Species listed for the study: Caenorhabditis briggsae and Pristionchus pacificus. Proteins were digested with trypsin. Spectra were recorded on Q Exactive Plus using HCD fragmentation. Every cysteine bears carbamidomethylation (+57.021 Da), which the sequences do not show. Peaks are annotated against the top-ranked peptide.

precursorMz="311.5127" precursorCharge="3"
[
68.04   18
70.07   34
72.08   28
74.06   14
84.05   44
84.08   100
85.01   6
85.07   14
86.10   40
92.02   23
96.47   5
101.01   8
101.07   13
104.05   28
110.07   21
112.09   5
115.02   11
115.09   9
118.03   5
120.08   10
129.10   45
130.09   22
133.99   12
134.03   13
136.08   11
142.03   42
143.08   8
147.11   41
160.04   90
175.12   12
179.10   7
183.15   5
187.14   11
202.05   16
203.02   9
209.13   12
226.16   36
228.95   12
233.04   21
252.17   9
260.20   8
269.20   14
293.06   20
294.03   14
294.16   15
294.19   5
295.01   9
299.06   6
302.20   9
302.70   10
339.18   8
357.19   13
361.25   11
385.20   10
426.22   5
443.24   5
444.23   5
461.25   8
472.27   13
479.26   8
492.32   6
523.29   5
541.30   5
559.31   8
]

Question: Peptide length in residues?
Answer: Number of residues: 8.

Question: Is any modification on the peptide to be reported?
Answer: Nope.

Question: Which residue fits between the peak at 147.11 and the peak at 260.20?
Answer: The spacing comes out at 113.09. That corresponds to leucine or isoleucine (L/I), residue mass 113.08.

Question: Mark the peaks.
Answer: 70.07 [Imm-P], 74.06 [y1++], 84.05 [Imm-Q-NH3], 84.08 [Imm-K-NH3], 86.10 [Imm-L/I], 101.07 [Imm-Q], 104.05 [Imm-M], 129.10 [y1-H2O+], 130.09 [y1-NH3+], 147.11 [y1+], 179.10 [b3++], 209.13 [b2-NH3+], 226.16 [b2+], 260.20 [y2+], 339.18 [b3-H2O+], 357.19 [b3+], 361.25 [y3+], 385.20 [b7-NH3++], 426.22 [b4-H2O+], 444.23 [b4+], 472.27 [y4-NH3+], 559.31 [y5-NH3+]

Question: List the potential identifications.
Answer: {"KPMSQTLK": "firm"}

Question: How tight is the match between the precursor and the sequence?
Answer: +0.2 ppm, based on a calculated m/z of 311.5126.

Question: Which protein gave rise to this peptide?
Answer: Collagen IV NC1 domain-containing protein (L5515_004804, A0AAE9JE13, Caenorhabditis briggsae), residues 1734 to 1741; it is shared, with other genes numbering 3.